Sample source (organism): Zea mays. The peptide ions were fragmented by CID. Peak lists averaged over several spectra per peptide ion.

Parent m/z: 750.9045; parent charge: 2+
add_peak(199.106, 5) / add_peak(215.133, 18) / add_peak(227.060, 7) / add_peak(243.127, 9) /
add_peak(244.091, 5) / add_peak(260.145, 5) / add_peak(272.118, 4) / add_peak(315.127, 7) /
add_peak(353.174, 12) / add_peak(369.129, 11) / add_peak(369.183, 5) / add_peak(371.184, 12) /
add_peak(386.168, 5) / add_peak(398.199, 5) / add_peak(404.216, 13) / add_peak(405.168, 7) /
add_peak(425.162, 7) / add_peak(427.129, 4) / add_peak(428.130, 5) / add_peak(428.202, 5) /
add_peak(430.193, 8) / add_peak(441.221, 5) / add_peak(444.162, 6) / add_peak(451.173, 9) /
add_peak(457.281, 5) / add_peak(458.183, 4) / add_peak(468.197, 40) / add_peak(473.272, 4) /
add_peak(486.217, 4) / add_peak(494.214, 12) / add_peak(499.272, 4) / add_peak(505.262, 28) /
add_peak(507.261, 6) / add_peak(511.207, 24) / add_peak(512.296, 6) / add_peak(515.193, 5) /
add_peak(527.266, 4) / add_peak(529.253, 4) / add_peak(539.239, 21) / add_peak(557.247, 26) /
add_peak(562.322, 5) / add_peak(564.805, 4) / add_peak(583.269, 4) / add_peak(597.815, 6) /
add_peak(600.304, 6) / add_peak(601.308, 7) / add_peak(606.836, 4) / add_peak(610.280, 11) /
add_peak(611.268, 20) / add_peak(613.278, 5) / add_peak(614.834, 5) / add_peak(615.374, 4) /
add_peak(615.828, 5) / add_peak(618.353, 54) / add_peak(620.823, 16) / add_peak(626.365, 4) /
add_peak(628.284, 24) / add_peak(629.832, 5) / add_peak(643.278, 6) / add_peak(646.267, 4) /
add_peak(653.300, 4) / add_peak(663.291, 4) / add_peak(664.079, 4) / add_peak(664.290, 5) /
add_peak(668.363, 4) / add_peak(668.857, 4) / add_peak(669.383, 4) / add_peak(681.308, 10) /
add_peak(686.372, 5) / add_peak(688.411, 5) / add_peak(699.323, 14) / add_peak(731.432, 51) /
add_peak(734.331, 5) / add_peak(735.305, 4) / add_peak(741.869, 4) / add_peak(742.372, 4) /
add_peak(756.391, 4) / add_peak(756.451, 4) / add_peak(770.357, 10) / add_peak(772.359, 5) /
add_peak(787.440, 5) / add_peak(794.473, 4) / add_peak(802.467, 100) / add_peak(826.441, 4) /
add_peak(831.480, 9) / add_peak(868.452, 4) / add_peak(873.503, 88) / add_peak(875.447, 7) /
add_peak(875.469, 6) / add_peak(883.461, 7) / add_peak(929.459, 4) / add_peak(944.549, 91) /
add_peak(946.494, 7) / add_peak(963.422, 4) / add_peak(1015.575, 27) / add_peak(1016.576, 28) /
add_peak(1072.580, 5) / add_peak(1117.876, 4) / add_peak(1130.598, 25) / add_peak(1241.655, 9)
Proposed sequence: ELQDAAAALLTQTR
Reliability: 0.99
Monoisotopic mass: 1499.7944 Da
Explained intensity: 68%
Bonds covered: 11 of 13
Annotation:
* 802.467 = y7
* 944.549 = y9
* 873.503 = y8
* 618.353 = y5
* 731.432 = y6
* 468.197 = b4-H2O
* 1016.576 = y10 isotope
* 505.262 = y4
* 1015.575 = y10
* 557.247 = b5
* 1130.598 = y11
* 628.284 = b6
* 539.239 = b5-H2O
* 611.268 = b6-NH3
* 215.133 = a2
* 620.823 = y12-H2O++
* 699.323 = b7
* 404.216 = y3
* 353.174 = b3-H2O
* 371.184 = b3
* 610.280 = b6-H2O
* 681.308 = b7-H2O
* 770.357 = b8
* 243.127 = b2
* 315.127 = internal-QDA
* 428.202 = internal-LQDA
* 386.168 = internal-QDAA
* 244.091 = internal-QD
* 686.372 = y13++
* 629.832 = y12++
* 742.372 = parent-NH3++
* 529.253 = a5
* 486.217 = b4